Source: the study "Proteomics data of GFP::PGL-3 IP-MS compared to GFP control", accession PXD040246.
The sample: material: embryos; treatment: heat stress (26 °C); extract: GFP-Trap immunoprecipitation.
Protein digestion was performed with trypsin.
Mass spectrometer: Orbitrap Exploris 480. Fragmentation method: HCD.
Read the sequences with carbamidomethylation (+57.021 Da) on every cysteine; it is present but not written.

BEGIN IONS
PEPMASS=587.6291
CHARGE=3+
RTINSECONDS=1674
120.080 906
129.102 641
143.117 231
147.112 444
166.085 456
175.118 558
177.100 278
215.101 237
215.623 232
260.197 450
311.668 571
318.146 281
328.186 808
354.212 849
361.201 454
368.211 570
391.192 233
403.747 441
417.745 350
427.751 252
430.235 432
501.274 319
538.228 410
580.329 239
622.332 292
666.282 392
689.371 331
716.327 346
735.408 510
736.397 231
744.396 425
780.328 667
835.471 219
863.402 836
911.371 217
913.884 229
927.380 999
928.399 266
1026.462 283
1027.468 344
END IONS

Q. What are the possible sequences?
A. HKLQDIVFNQM(ox)SER
Reliability: 0.99
Next best: n/a

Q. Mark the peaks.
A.
F immonium 120.080
y1 175.118
b5(2+) 311.668
int DIV 328.186
b6(2+) 368.211
y3 391.192
b7(2+) 417.745
y4 538.228
b5 622.332
y5 666.282
y6-CH4SO 716.327
b6 735.408
y6 780.328
y7-CH4SO 863.402
y8 1026.462
y8 isotope 1027.468

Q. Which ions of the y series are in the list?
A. y1, y3, y4, y5, y6 and y8.

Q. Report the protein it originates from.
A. Poly [ADP-ribose] polymerase 1 (parp-1, Q9N4H4), residues 380 to 393.